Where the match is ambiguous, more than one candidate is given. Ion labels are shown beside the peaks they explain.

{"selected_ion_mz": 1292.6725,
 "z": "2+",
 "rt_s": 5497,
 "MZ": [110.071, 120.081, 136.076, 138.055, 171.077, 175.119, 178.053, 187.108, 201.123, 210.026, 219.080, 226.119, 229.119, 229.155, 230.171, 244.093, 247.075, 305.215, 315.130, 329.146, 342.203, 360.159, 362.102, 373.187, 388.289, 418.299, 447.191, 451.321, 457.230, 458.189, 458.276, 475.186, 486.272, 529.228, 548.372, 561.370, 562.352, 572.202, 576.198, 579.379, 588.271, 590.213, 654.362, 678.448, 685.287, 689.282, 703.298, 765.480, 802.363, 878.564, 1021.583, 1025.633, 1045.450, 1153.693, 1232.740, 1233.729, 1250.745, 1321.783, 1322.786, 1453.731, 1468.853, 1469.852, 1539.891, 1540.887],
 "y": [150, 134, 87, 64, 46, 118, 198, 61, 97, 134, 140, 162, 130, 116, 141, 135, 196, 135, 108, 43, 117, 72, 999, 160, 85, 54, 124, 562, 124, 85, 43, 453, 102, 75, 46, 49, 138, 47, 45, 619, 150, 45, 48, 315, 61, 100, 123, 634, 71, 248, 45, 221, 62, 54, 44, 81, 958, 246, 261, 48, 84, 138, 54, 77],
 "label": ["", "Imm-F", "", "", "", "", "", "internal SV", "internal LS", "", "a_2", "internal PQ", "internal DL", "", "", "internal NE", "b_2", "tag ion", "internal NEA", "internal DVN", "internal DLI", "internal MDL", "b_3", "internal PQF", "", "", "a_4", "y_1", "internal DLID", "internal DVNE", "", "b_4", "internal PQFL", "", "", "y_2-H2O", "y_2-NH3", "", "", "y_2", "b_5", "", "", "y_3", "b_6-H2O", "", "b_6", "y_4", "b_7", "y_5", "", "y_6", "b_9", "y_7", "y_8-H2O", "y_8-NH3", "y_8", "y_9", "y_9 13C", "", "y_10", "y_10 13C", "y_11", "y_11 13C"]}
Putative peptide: DMDLIDVNEAFAPQFLSVQK[+304.2071] (very high, 99%)
Formula: C110[13C]7H183N25[15N]2O36S
Calculated monoisotopic mass: 2583.3215 Da
Precursor error: +3.4 ppm
Cleavages seen: 17 of 19
Protein: 3-ketoacyl-CoA thiolase, mitochondrial (Acaa2, Q8BWT1)
Position in protein: 313-332
Neutral mass: 2583.330 Da

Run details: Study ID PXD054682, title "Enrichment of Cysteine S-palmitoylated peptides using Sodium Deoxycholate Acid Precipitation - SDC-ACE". Species in the dataset: Acyrthosiphon pisum and Mus musculus. The study introduces SDC-ACE, an enrichment method for S-palmitoylated peptides based on their co-precipitation with sodium deoxycholate under acidic conditions. It is applied to mouse brain, to six mouse tissues compared by TMTpro labelling, and to brains of diabetic db/db mice versus wild type. Sample conditions: material: tissue membrane protein fraction (pooled TMT mix of six tissues); tmt channels: kidney, heart, brain, liver, brown adipose tissue, white adipose tissue (2 replicates each), tissue mixture; extract: SDC-ACE enriched de-palmitoylated peptides; method: TMTpro labelling, high pH RP fractionation, Orbitrap Exploris 480, HCD; fraction: high pH fraction 05. The digesting enzyme was trypsin. Fragmentation was carried out by HCD.